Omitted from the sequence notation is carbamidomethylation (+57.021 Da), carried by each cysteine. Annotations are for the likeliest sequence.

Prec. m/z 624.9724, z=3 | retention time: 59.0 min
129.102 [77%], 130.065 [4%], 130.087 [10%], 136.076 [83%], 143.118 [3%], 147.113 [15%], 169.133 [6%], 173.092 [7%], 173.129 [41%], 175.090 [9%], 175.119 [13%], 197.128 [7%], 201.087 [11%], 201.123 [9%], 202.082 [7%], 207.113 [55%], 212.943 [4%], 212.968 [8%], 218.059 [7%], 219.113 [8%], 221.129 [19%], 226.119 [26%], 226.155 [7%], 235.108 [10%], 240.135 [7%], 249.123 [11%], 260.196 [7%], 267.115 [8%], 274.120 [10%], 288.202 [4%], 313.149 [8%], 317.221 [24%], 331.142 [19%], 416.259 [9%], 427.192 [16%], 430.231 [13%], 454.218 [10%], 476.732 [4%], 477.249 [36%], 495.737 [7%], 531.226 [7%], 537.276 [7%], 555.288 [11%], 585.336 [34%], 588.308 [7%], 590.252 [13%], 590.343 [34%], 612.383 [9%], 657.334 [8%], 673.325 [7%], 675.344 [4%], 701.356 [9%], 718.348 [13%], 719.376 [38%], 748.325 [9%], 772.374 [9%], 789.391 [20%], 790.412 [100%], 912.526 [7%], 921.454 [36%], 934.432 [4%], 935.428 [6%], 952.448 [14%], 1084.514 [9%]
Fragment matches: 147.11 y1+, 260.20 y2+, 317.22 y3+, 477.25 y4+, 590.34 y5+, 719.38 y6+, 790.41 y7+, 921.45 y8+, 1084.51 y9+, 235.11 b2+, 588.31 b5+, 675.34 b6+, 789.39 b7+, 952.45 b8+, 476.73 b8++, 129.10 y1-H2O+, 130.09 y1-NH3+, 701.36 y6-H2O+, 657.33 b6-H2O+, 772.37 b7-NH3+, 934.43 b8-H2O+, 935.43 b8-NH3+, 207.11 a2+, 173.09 AE-CO internal, 201.09 AE internal, 202.08 SN internal, 218.06 CG internal, 226.12 PQ internal, 226.16 KP internal, 274.12 LC internal, 313.15 PQS internal, 331.14 LCG internal, 427.19 PQSN internal, 136.08 immonium Y
Top hit: SFKPQSNYMAELCGLK
Assignment confidence: confident
Also possible: none
Monoisotopic mass: 1871.8910 Da | Precursor mass error: +2.3 ppm | Bonds covered: 12 of 15 | Protein: Uncharacterized protein (DPMN_171593, A0A9D4E1G3) | Taxon: Dreissena polymorpha | Neutral mass: 1871.895 Da

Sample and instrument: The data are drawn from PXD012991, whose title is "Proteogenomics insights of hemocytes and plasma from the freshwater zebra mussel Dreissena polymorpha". organism=Dreissena polymorpha. Proteolysis: trypsin. Acquisition was done on Q Exactive.